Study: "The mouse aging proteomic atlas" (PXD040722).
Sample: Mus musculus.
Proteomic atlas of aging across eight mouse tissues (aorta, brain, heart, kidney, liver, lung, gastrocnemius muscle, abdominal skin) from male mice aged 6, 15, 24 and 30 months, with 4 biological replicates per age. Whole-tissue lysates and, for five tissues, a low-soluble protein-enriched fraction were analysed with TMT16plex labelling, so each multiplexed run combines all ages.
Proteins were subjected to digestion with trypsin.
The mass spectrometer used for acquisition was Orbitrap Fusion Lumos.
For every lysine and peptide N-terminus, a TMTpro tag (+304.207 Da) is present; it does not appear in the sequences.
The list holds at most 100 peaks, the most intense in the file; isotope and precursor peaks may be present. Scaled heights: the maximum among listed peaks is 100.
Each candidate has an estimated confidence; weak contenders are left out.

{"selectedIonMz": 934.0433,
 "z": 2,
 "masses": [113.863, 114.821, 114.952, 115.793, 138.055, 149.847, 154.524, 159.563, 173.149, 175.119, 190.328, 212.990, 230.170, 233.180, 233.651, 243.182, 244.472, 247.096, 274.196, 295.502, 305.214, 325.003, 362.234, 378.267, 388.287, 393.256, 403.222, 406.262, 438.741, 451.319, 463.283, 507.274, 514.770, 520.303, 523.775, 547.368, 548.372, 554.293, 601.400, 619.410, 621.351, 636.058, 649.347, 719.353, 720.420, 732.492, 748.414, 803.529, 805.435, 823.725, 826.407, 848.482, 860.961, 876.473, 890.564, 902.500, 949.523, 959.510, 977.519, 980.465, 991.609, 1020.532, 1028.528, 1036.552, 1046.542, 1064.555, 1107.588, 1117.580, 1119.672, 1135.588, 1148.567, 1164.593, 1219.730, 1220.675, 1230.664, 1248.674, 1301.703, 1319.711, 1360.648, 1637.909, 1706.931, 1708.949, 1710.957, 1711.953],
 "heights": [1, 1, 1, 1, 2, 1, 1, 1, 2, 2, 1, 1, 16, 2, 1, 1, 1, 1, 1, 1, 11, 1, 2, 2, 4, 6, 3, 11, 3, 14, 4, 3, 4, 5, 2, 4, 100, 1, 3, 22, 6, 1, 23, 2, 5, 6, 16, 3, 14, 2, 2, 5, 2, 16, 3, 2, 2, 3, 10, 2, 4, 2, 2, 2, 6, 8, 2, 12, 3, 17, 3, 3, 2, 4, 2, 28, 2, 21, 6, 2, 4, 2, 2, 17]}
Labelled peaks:
y1 +K	451.32
y2 +P	548.37
y3 +A	619.41
y4 +L	732.49
y5 +A	803.53
y6 +S	890.56
y7 +T	991.61
y9 +GA	1119.67
b1 +T	406.26
b2 +G	463.28
b3 +G	520.30
b4 +E	649.35
b5 +V	748.41
b6 +G	805.44
b7 +A	876.47
b8 +T	977.52
b9 +S	1064.56
b10 +A	1135.59
b11 +L	1248.67
b12 +A	1319.71
y3-H2O	601.40
b8-H2O	959.51
b9-H2O	1046.54
b10-H2O	1117.58
b11-H2O	1230.66
b12-H2O	1301.70
a1	378.27
a4	621.35
a5	720.42
a7	848.48
a8	949.52
a9	1036.55
a10	1107.59
a11	1220.68
whole tag	305.21
First choice: TGGEVGATSALAPK
Probability correct: 99%
Chemical formula: C69[13C]14H141N17[15N]4O26
Monoisotopic mass: 1866.0708 Da
Precursor error: +0.7 ppm
Intensity explained: 75%
Bond coverage: 13 of 13
Protein match: Large ribosomal subunit protein uL11 (Rpl12, P35979)
Termini: one end was not made by the enzyme